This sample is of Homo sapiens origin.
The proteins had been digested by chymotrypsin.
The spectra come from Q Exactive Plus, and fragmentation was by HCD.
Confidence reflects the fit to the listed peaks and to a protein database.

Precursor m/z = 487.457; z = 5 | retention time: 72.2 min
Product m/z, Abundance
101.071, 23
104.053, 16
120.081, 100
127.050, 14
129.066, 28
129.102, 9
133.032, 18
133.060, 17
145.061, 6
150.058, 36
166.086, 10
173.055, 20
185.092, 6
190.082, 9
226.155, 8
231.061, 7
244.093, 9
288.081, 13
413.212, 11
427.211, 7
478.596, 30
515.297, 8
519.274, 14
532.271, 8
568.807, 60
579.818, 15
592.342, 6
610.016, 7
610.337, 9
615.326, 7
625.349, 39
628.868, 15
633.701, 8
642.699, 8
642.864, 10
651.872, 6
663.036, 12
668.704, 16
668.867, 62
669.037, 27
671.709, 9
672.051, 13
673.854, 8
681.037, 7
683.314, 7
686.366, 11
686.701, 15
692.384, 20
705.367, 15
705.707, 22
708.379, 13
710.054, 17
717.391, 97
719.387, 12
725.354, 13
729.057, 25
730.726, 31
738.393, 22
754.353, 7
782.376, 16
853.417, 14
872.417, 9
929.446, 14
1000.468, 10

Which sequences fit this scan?
AGDDAPRAVFPSIVGRPRHQGVM, confident

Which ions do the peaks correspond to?
y1 (150.058), y9²⁺ (519.274), y10²⁺ (568.807), y11²⁺ (625.349), y12²⁺ (668.867), y13²⁺ (717.391), y13³⁺ (478.596), y18³⁺ (668.704), y19³⁺ (692.384), y20³⁺ (730.726), b2 (129.066), b3 (244.093), b7 (683.314), b8 (754.353), b9 (853.417), b9²⁺ (427.211), b21³⁺ (729.057), y13-H2O²⁺ (708.379), a2 (101.071), int GD-CO (145.061), int GD (173.055), int PS (185.092), int DD (231.061), int GDD (288.081), Imm-M (104.053), Imm-F (120.081), y18³⁺ 13C (669.037)

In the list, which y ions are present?
y1, y9, y10, y11, y12, y13, y18, y19 and y20.

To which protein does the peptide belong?
Actin, cytoplasmic 2 (ACTG1, P63261), residues 22 to 44; number of other genes with the same peptide: 5.

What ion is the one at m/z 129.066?
The ion at m/z 129.066 is b2, corresponding to the first 2 residues (AG), charge 1+.